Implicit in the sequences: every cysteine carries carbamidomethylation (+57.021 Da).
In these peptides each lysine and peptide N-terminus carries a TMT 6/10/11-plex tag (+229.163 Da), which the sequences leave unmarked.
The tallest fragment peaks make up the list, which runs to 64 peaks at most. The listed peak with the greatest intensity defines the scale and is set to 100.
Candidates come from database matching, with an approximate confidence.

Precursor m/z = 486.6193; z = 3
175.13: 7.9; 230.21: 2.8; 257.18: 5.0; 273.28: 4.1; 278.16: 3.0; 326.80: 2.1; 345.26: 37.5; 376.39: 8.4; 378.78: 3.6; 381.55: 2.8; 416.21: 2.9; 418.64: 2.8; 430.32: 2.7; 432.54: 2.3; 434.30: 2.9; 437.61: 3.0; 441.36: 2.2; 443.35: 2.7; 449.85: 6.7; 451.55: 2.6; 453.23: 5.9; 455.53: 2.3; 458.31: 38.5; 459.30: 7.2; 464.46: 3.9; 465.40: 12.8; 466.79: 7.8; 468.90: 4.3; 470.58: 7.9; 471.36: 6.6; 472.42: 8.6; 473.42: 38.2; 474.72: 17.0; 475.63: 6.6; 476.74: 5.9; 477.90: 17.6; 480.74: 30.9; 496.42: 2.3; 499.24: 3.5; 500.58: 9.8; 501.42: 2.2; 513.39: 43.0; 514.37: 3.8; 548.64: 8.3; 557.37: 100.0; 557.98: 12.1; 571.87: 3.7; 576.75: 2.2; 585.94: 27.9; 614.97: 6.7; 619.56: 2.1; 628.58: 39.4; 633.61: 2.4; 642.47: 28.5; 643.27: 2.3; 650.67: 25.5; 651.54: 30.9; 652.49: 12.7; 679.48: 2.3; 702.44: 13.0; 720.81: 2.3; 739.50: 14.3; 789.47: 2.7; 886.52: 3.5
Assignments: y_1 at 175.13, y_3 at 416.21, y_4 at 513.39, y_6++ at 378.78, y_8++ at 500.58, y_9++ at 557.37, b_1 at 345.26, b_2 at 458.31, b_4 at 702.44, b_5 at 789.47, b_6++ at 473.42, b_8++ at 585.94, b_9++ at 642.47, y_6-NH3 at 739.50, a_2 at 430.32, p-H2O+++ at 480.74, b_2 isotope at 459.30, y_4 isotope at 514.37
ID: DLPFSRPQLR
Match confidence: very strong
Runners-up: nothing close
Modified residues: only the fixed ones; Formula: C63[13C]4H109N18[15N]O17; Monoisotopic mass: 1456.8353 Da; Backbone bonds with an ion: 8 of 9; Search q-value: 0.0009; Protein: Probable fibrosin-1 (FBRS, Q9HAH7); Location: 270-279; Protein's organism: Homo sapiens; Measured neutral mass: 1456.836 Da

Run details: This sample is of Homo sapiens origin. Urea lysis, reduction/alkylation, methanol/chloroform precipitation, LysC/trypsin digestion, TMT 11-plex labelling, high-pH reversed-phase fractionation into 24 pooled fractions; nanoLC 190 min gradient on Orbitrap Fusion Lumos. Sample conditions: run type: fraction series; strain: Jurkat; material: cells; health: T-cell acute lymphoblastic leukemia cell line; time: 4 hours; tmt channels: vehicle (DMSO) x3, ALV1 1 µM, ALV2 1 µM; fraction: 22. Protein digestion was performed with trypsin. Measured on Orbitrap Fusion Lumos (CID). MS2 resolution: low (0.5 m/z tolerance).